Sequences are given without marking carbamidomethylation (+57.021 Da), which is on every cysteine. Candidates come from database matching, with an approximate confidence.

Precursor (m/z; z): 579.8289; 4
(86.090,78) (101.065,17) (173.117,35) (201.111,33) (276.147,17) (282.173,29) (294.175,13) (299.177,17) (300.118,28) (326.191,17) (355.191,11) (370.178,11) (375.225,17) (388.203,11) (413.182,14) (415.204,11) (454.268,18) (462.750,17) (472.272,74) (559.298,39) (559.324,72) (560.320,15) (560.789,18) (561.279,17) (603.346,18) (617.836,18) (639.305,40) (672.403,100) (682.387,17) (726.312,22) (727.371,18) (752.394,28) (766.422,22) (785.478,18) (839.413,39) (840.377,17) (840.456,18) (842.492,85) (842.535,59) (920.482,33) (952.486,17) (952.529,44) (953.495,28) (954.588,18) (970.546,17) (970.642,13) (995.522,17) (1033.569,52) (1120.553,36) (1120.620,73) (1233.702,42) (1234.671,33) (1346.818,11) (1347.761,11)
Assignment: SLLDCHIIPALLQGLLSPDLK
Posterior probability: 0.99
Modified residues: only the fixed ones | Elemental formula: C105H178N26O30S | Calculated mass: 2315.2923 Da | Precursor mass error: -2.5 ppm | Cleavages seen: 11 of 20 | Protein match: Armadillo repeat-containing protein 8 (ARMC8, Q8IUR7) | Location: 100-120 | Organism: Homo sapiens | Measured neutral mass: 2315.286 Da | Order taken from the database: S1-H6, P9-A10, D19-K21
Fragment annotation: int(SPD) at 300.12; y3 at 375.23; y4-H2O at 454.27; y4 at 472.27; y5 at 559.30; b10²⁺ at 560.79; y6 at 672.40; b6 at 726.31; b14²⁺ at 766.42; y7 at 785.48; b7 at 839.41; y8 at 842.49; b8 at 952.49; y9-H2O at 952.53; y9 at 970.55; b10 at 1120.55; y13-H2O at 1346.82; y13-NH3 at 1347.76

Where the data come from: Sample from Homo sapiens. Conditions of this sample: strain: 414C2 induced pluripotent stem cell line; material: cells. Proteolysis: trypsin. Instrument used: TripleTOF 5600.